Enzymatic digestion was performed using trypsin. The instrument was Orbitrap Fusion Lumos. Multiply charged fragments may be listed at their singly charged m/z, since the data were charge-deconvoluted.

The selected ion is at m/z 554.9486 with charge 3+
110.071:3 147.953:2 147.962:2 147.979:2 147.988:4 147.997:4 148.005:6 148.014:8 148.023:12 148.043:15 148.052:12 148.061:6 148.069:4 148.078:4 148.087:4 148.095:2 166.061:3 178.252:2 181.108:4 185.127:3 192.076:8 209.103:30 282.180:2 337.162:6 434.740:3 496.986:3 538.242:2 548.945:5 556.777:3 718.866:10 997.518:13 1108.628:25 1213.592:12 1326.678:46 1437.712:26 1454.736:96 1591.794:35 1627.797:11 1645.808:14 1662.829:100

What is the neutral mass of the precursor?
Neutral mass = 3 × (m/z − 1.00728) = 1661.824 Da.

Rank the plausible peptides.
AHQITDESLESTR(+10.01)R(+10.01) (high, 99%)

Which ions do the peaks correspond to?
110.071 -> H immonium | 181.108 -> a2+ | 185.127 -> y1+ | 209.103 -> b2+ | 337.162 -> b3+ | 434.740 -> y7++ | 548.945 -> parent-H2O+++ | 556.777 -> y9++ | 718.866 -> y12-H2O++ | 997.518 -> y8+ | 1213.592 -> y10+ | 1326.678 -> y11+ | 1437.712 -> y12-NH3+ | 1454.736 -> y12+ | 1591.794 -> y13+ | 1662.829 -> parent+